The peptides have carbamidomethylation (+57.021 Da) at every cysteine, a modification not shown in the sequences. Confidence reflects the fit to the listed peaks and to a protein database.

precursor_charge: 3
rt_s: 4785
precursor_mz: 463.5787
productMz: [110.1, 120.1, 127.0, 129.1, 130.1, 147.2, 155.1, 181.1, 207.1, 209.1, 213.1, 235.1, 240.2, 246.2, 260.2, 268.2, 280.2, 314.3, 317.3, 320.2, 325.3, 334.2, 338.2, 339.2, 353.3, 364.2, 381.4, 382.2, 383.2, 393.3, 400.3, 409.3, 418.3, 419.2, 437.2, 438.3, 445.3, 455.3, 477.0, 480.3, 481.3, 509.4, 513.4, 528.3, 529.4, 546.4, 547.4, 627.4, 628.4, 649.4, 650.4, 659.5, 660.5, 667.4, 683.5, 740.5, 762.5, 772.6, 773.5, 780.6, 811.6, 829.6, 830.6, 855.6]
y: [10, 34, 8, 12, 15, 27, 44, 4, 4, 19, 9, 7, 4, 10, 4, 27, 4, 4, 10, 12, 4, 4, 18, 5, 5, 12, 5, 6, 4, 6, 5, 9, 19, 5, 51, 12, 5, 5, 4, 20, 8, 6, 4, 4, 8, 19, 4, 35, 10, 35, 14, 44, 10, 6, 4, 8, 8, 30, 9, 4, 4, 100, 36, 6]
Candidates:
1. HAEVPDIFSFVK (0.99)
Modifications: none | Monoisotopic mass: 1387.7136 Da | Error: +0.5 ppm | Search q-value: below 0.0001 | Protein: Uncharacterized protein (TGME49_200330, A0A125YJ55) | Position in protein: 436-447 | Organism: Toxoplasma gondii | Precursor neutral mass: 1387.714 Da | Residues the ladder does not order: H1-A2
Interpreted peaks:
H immonium	110.1
F immonium	120.1
y1-H2O+	129.1
y1-NH3+	130.1
y1+	147.2
a2+	181.1
b2+	209.1
y2+	246.2
y5++	314.3
b3-H2O+	320.2
b6++	325.3
b3+	338.2
y3+	393.3
a4+	409.3
b4+	437.2
b4+ iso1	438.3
b8++	455.3
y8++	477.0
y4+	480.3
y4+ iso1	481.3
y5+	627.4
y5+ iso1	628.4
b6+	649.4
b6+ iso1	650.4
y6+	740.5
b7+	762.5
y7+	855.6

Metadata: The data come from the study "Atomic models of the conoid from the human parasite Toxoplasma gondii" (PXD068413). Sample organism: Toxoplasma gondii. The digesting enzyme was trypsin. Instrument used: Orbitrap Eclipse. Fragments were measured at unit resolution, so match them within 0.5 m/z.